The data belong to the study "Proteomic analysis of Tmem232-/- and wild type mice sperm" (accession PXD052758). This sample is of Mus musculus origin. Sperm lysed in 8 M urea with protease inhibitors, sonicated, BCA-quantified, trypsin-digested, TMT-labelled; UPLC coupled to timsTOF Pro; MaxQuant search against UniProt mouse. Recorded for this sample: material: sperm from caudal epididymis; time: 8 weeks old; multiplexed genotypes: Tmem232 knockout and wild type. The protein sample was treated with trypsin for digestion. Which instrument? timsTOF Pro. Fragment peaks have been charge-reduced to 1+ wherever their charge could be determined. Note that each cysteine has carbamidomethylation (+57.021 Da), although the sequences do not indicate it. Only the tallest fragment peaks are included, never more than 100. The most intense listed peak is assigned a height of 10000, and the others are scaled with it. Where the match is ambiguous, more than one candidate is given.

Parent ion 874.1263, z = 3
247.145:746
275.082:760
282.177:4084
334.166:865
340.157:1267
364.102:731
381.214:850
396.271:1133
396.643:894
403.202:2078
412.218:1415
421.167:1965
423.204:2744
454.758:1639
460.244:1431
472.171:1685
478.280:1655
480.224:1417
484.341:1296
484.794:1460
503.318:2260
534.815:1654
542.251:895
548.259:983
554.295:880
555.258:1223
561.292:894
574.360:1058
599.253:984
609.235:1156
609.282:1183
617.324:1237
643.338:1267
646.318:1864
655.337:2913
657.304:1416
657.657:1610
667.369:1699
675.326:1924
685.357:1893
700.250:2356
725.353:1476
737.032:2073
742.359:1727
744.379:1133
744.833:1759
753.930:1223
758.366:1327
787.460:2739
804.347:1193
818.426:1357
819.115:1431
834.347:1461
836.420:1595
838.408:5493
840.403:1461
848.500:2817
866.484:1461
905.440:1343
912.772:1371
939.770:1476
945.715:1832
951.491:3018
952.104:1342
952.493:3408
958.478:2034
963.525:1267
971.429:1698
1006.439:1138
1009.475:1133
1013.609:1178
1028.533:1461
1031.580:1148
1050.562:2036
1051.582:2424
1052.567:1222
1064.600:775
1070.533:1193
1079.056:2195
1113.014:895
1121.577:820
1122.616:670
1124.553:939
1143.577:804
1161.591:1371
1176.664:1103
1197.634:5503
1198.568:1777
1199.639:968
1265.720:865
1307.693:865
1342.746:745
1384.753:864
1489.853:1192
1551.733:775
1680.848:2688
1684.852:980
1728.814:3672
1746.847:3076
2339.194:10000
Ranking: {"PALPSTQQLSVDSVFVLYNKEER": "90%"}
PTMs: none; Molecular formula: C117H186N30O38; Error: +1.0 ppm; Matched intensity: 23%; Organism: Mus musculus; Measured neutral mass: 2619.357 Da
Peak assignments:
  2339.194 y20
  1197.634 y9
  838.408 y6
  282.177 b3
  952.493 y7 13C
  951.491 y7
  1050.562 y8
  1161.591 y20-NH3^2
  1684.852 y14
  561.292 y4
  1121.577 y19^2
  1122.616 b11